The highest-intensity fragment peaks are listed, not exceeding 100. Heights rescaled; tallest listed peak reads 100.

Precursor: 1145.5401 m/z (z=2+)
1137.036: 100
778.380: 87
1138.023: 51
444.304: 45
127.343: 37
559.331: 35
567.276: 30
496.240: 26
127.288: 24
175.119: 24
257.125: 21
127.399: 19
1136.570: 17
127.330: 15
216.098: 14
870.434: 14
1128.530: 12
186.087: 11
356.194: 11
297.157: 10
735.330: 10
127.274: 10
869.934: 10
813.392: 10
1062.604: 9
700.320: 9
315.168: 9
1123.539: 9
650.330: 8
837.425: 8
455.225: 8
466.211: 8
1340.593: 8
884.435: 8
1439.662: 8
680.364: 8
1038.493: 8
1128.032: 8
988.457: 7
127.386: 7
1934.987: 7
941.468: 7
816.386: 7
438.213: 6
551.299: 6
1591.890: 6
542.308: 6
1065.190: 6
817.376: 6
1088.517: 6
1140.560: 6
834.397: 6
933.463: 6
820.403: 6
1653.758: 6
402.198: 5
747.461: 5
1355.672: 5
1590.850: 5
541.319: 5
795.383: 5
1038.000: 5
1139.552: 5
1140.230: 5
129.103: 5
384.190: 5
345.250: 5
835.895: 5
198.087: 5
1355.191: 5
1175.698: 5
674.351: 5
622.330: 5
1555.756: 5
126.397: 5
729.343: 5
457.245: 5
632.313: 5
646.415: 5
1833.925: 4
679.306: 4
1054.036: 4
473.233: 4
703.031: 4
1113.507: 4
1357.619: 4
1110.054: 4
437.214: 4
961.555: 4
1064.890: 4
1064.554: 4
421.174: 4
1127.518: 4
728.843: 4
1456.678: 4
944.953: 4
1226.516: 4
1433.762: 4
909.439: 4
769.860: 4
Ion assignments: 1137.036 [precursor-NH3²⁺]; 778.380 [y12²⁺]; 444.304 [y3]; 559.331 [y4]; 175.119 [y1]; 216.098 [b2]; 297.157 [b3-H2O]; 735.330 [b7]; 315.168 [b3]; 837.425 [y6]; 455.225 [b5-H2O]; 1340.593 [y10-NH3]; 1439.662 [y11-NH3]; 1038.493 [y17²⁺ iso1]; 988.457 [y16²⁺]; 816.386 [b8-H2O]; 542.308 [y4-NH3]; 817.376 [b8-NH3]; 1088.517 [y18²⁺]; 834.397 [b8]; 933.463 [b9]; 820.403 [y6-NH3]; 1653.758 [y13-NH3]; 402.198 [b4]; 541.319 [y4-H2O]; 1038.000 [y17²⁺]; 384.190 [b4-H2O]; 835.895 [y13²⁺]; 198.087 [b2-H2O]; 674.351 [y5]; 1555.756 [y12]; 729.343 [y11²⁺ iso1]; 679.306 [y10²⁺]; 473.233 [b5]; 1357.619 [y10]; 421.174 [SAFD internal]; 728.843 [y11²⁺]; 1456.678 [y11]; 944.953 [y15²⁺]; 909.439 [y14²⁺]; 769.860 [y12-NH3²⁺]
Peptide: NTVSAFDVVNNYEYN(+0.98)DLRR
Probability correct: 99%
Chemical formula: C99H148N28O35 | Monoisotopic mass: 2289.0662 Da | Explained intensity: 48% | Bonds covered: 14 of 18 | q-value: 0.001 | Precursor neutral mass: 2289.066 Da | Order taken from the database: N10-E13, L17-R18

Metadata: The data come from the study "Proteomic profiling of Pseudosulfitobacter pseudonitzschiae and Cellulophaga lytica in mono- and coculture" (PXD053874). The study's record names Cellulophaga lytica and Pseudosulfitobacter pseudonitzschiae. Conditions of this sample: material: cells from agar colonies; medium: RMAR agar (1.2% agar). Digestion: trypsin. Acquisition: HCD on Orbitrap Exploris 480.